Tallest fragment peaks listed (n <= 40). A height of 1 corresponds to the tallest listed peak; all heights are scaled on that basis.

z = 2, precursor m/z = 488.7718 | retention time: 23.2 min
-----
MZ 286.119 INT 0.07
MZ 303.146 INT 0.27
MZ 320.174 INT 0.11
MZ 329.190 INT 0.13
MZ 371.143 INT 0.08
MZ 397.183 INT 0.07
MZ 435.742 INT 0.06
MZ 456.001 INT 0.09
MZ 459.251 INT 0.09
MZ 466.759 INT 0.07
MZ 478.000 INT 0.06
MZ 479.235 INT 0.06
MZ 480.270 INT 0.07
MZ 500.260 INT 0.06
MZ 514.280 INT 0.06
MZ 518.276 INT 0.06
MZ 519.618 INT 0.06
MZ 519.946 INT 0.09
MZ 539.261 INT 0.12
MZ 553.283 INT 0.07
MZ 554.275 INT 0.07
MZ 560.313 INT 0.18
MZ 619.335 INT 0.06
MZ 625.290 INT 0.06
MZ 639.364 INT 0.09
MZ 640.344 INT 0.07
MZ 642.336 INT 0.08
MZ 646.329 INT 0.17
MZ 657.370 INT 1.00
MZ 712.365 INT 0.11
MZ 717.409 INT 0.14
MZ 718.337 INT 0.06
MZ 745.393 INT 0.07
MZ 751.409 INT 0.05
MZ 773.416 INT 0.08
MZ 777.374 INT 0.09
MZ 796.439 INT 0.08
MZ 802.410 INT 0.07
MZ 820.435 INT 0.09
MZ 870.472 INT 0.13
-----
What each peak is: 560.313 y5; 657.370 y6; 329.190 y6^2+; 320.174 b2; 518.276 b4; 646.329 b5; 745.393 b6; 802.410 b7; 639.364 y6-H2O; 640.344 y6-NH3; 796.439 y7-NH3; 303.146 b2-NH3; 500.260 b4-H2O; 717.409 a6
Leading candidate: YRPTQVGR
Conf.: 0.99
Modified residues: none | Protein's organism: Homo sapiens | Precursor neutral mass: 975.529 Da | Termini: one end was not made by the enzyme

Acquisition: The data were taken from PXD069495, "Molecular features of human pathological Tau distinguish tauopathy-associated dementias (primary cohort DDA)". Sample species: Homo sapiens. Pathological Tau was isolated from post-mortem brains of people with different tauopathies (Alzheimer disease, familial AD, chronic traumatic encephalopathy, corticobasal degeneration, Pick's disease, progressive supranuclear palsy, dementia with Lewy bodies) and healthy controls to map disease-specific post-translational modifications. This subset holds data-dependent acquisition runs of sarkosyl-insoluble Tau fractions from Alzheimer disease and chronic traumatic encephalopathy cases. Conditions of this sample: material: cerebral cortex; clinical group: chronic traumatic encephalopathy; extract: sarkosyl-insoluble fraction. The protease here was trypsin. Source instrument: timsTOF Pro.